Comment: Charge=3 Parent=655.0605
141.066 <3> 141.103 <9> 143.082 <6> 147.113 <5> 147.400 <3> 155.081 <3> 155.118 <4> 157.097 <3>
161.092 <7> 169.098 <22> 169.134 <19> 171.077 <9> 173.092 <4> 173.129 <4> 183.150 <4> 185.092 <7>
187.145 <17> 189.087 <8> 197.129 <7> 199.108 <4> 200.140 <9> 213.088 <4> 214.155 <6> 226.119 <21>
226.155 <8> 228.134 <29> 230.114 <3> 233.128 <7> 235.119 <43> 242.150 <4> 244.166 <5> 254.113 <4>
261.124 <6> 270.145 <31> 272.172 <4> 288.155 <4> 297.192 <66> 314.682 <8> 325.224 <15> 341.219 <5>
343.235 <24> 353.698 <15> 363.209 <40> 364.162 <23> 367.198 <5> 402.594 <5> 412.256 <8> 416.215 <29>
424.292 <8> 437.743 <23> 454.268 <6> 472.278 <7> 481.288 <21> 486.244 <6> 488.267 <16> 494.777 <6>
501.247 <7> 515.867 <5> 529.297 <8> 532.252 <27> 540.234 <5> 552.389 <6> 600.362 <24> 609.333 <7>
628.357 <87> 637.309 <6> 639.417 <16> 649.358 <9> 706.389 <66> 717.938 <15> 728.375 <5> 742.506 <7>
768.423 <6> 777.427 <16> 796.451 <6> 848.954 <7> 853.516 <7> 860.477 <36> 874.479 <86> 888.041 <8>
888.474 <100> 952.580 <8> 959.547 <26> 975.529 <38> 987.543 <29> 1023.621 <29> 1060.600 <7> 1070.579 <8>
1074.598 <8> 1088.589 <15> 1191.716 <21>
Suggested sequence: STVQIPKVVKSPSSLPAKP
Confidence: 90%
Alternatives: none close
Modifications: none
Share of listed intensity explained: 18%
Bond coverage: 9 of 18
Explained peaks:
161.092: a2
171.077: b2-H2O
189.087: b2
226.155: y2-H2O
244.166: y2
270.145: b3-H2O
288.155: b3
297.192: y3-H2O
412.256: y4
416.215: b4
529.297: b5
609.333: b6-NH3
717.938: y14++
796.451: y8
853.516: b8
888.041: y17++
952.580: b9
1191.716: y12-H2O

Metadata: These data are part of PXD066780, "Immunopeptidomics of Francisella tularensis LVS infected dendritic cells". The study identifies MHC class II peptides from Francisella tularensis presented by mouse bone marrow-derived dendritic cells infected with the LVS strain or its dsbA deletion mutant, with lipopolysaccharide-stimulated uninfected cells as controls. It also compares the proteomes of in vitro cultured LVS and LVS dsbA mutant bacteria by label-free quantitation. MHC-II (I-Ab) complexes were immunoprecipitated with Y-3P antibody, acid-eluted and cleaned by SCX and C18 solid-phase extraction. Bacterial pellets were lysed in SDC and digested with Lys-C/trypsin. Nano-LC C18 reversed phase with positive-mode HCD DDA on a Q Exactive. The spectra come from peptides that were not subjected to protease digestion. The measurements were made on Q Exactive.